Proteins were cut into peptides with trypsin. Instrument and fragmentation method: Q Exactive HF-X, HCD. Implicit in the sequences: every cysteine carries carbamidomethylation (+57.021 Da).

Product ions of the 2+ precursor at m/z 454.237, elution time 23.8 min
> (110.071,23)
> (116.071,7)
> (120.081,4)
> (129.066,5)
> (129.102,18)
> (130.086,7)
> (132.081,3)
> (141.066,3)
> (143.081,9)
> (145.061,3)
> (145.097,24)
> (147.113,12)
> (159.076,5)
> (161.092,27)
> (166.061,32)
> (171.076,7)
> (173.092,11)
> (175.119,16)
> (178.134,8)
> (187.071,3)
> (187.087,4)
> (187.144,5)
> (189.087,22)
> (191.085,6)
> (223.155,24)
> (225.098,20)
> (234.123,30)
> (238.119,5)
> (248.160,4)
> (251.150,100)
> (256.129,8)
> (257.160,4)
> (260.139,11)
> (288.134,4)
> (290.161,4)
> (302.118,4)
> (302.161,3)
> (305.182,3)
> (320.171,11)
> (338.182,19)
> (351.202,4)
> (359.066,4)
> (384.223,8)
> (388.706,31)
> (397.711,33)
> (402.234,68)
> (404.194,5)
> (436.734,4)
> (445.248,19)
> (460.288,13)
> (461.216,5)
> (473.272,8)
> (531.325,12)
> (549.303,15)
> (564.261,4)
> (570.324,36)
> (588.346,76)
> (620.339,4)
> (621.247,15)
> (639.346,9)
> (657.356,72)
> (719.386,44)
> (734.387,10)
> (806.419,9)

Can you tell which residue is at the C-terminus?
R, that is, arginine.

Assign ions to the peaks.
161.092,a2
171.076,b2-H2O
175.119,y1
189.087,b2
257.160,y2-NH3
302.118,b3-H2O
460.288,y4
531.325,y5
588.346,y6
719.386,y7
806.419,y8

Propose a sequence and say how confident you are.
TSMGASVVR
Est. probability: 0.99
Competing matches: none close